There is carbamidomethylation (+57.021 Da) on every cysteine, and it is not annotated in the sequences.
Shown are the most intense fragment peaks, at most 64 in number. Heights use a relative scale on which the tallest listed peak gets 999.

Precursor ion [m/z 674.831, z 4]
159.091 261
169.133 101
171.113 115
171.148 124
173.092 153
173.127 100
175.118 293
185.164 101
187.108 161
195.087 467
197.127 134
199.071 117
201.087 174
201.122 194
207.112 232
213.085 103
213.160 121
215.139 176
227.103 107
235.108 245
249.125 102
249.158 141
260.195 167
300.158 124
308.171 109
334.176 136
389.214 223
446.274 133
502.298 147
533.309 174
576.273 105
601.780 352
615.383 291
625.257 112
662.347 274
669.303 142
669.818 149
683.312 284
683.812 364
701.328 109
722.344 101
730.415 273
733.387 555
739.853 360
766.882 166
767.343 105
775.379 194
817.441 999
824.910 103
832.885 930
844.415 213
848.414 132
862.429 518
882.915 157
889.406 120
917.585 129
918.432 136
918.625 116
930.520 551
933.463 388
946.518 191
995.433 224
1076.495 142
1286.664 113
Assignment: GHLDDSLQAHQYLADVAEAESWLK - 99%
Elemental formula: C119H178N32O40 | Theoretical neutral mass: 2695.2878 Da | Matched intensity: 42% | Bond coverage: 15 of 23 | Measured neutral mass: 2695.295 Da | Stretches of unproven order: G1-H2, D4-S6, L7-Q11, L23-K24
Annotation: 159.091 (imm(W)), 195.087 (b2), 260.195 (y2), 308.171 (b3), 446.274 (y3), 533.309 (y4), 601.780 (b11++), 625.257 (b6), 662.347 (y5), 683.312 (b12++), 683.812 (b12++ iso1), 733.387 (y6), 739.853 (b13++), 775.379 (b14++), 832.885 (b15++), 844.415 (y7-H2O), 862.429 (y7), 933.463 (y8)

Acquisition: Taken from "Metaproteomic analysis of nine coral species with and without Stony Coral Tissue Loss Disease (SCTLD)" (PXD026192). The sample: organism: Dichocoenia stokesii; material: coral nubbin (tissue with skeleton). The protease here was trypsin. Measured on Orbitrap Fusion Lumos.